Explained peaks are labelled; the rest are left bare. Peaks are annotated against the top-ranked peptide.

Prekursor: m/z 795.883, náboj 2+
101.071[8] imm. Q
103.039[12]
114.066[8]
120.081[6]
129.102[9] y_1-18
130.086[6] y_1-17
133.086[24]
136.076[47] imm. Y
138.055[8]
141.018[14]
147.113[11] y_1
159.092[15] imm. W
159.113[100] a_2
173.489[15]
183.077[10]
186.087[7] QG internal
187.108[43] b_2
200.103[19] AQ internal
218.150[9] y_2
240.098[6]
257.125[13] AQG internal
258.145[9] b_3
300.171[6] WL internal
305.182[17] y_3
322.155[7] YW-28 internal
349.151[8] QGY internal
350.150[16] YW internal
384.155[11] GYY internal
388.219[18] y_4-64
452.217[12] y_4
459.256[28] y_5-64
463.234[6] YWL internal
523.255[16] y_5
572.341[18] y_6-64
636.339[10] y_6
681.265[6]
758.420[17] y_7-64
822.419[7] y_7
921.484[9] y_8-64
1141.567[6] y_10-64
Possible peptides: {"SVAQGYYWLAM[Oxidation]SAK": 0.99}
Elemental formula: C73H107N17O21S | Calculated mass: 1589.7548 Da | Bond coverage: 9 of 13 | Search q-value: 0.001 | Order not shown by the fragments: S1-V2, Q4-Y7

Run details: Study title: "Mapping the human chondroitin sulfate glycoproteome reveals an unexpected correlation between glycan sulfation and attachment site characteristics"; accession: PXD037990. Glycoproteomic method development for site-specific sequencing of chondroitin sulfate chains on proteoglycan core proteins from human urine of healthy individuals. Enriched glycopeptides from one urine sample were partially (30 s) or exhaustively (3 h) depolymerized with chondroitinase ABC, and a second sample was treated with heparinase only to analyse intact chondroitin sulfate glycopeptides. Two-step strong anion exchange enrichment of proteoglycans and tryptic glycopeptides from urine, chondroitinase ABC (30 s or 3 h) or heparinase II/III digestion; nano-LC C18 on Orbitrap Fusion, positive mode, multi-energy HCD MS/MS. Conditions of this sample: organism: Homo sapiens; material: urine; clinical group: healthy; extract: strong anion exchange enriched chondroitin sulfate glycopeptides. Proteolysis was carried out with trypsin. The fragmentation method was HCD, and the measurements were made on Orbitrap Fusion.